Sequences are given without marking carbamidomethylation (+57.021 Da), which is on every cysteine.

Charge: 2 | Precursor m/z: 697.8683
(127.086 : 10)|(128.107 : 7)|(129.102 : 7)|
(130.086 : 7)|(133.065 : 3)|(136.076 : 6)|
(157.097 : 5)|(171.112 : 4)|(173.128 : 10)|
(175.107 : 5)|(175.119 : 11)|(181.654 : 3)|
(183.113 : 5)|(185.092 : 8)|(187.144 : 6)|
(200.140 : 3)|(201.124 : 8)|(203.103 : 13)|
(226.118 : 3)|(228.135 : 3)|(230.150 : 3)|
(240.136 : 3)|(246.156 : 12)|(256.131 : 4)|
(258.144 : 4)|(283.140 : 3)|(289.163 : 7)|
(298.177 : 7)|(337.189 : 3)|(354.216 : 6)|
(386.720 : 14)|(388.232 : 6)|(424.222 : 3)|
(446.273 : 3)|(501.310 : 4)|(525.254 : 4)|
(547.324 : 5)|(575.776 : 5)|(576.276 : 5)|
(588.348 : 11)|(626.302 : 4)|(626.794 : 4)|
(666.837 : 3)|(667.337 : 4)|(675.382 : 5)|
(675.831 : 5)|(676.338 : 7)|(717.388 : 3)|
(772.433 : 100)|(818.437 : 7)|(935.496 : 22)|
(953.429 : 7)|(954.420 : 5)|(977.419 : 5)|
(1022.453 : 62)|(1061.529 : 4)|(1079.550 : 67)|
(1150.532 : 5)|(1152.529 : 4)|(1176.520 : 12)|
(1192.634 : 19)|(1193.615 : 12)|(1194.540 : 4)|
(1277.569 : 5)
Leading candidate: TTIGSYPQTSAIR
Est. probability: 0.99
Modifications: none; Monoisotopic mass: 1393.7201 Da; Precursor error: +1.4 ppm; Share of listed intensity explained: 49%; Bonds covered: 8 of 12; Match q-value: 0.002; Protein match: 5-methyltetrahydropteroyltriglutamate--homocysteine methyltransferase (metE, P9WK07); Residues whose order the peaks leave open: G4-S5, S10-I12
Fragment ions:
* 136.076 = immonium Y
* 171.112 = int(IG)
* 175.107 = a2
* 175.119 = y1
* 185.092 = b2-H2O
* 203.103 = b2
* 226.118 = int(PQ)
* 240.136 = int(IGS-H2O)
* 258.144 = int(IGS)
* 298.177 = b3-H2O
* 386.720 = y7(2+)
* 446.273 = y4
* 547.324 = y5
* 675.382 = y6
* 772.433 = y7
* 935.496 = y8
* 1079.550 = y10
* 1192.634 = y11

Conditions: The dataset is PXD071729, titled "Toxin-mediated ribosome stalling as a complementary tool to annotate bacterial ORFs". The sample was sourced from Mycobacterium tuberculosis H37Rv. The sample was digested using trypsin. Tandem mass spectra were obtained on Orbitrap Eclipse.